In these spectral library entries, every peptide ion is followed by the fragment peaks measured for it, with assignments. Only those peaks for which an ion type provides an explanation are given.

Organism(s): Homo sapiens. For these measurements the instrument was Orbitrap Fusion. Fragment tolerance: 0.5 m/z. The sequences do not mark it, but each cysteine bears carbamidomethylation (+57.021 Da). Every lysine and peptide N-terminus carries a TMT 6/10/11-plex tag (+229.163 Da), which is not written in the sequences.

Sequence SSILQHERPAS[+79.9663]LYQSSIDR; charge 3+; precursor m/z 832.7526
  490.24,12 = y4+
  512.79,12 = b7++
  577.22,14 = y5+
  591.09,100 = b8++
  630.42,24 = b4+
  675.23,24 = b10++
  687.90,62 = y12-H3PO4++
  709.55,42 = b11-H3PO4++
  752.61,35 = y13-H3PO4++
  758.27,23 = b5+ or b11++
  766.05,37 = b12-H3PO4++
  814.93,22 = b12++
  820.97,42 = y14-H3PO4++
  847.48,26 = b13-H3PO4++
  868.37,20 = y7+
  896.31,23 = b13++
  911.54,32 = b14-H3PO4++
  941.56,37 = y16-H3PO4++
  960.54,13 = b14++
  981.52,20 = y8+
  982.53,15 = y8+ isotope
  998.71,43 = b16-H3PO4++
  1024.50,20 = b7+
  1104.28,40 = b17++
  1161.81,60 = b18++
Est. probability: 99%